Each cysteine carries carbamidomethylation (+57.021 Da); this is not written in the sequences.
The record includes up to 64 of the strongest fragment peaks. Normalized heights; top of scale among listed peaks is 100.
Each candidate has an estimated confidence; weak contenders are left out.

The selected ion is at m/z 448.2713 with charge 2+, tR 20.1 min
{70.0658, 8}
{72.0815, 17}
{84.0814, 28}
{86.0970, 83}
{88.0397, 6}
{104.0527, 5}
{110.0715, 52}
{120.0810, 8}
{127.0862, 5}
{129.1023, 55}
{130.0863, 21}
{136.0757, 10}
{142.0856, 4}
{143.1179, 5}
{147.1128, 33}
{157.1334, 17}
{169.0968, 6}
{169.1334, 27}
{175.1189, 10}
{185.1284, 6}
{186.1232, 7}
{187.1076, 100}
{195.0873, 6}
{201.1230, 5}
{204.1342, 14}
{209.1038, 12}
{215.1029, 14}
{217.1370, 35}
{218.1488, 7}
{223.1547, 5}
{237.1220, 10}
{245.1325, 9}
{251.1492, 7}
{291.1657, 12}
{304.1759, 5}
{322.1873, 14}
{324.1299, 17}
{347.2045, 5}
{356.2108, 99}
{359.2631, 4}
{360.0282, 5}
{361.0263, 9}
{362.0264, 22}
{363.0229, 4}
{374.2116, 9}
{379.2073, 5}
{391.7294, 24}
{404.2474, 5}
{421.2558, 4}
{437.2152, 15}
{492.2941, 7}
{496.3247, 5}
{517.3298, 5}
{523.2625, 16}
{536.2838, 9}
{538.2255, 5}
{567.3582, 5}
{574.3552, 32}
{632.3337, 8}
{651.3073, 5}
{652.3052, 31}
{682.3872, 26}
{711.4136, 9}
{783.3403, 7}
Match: LAHGLLSGK
Estimated probability: 0.95
Formula: C40H70N12O11
Error: -0.7 ppm
Intensity explained: 62%
Bond coverage: 8 of 8
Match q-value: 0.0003
Precursor neutral mass: 894.528 Da
Residues whose order the peaks leave open: none
Fragment matches:
imm K-NH3 84.08
imm L/I 86.10
imm H 110.07
y1-H2O+ 129.10
y1-NH3+ 130.09
y1+ 147.11
a2+ 157.13
b2+ 185.13
y2-H2O+ 186.12
y2-NH3+ 187.11
int HG 195.09
int LS 201.12
y2+ 204.13
int AH 209.10
y3+ 291.17
b3-H2O+ 304.18
b3+ 322.19
y7-H2O++ 347.20
y7++ 356.21
b4+ 379.21
y8++ 391.73
y4+ 404.25
int HGLL 421.26
b5+ 492.29
y5+ 517.33
y6+ 574.36
y7+ 711.41

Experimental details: The peptides come from proteins digested with trypsin. Recorded on Q Exactive HF.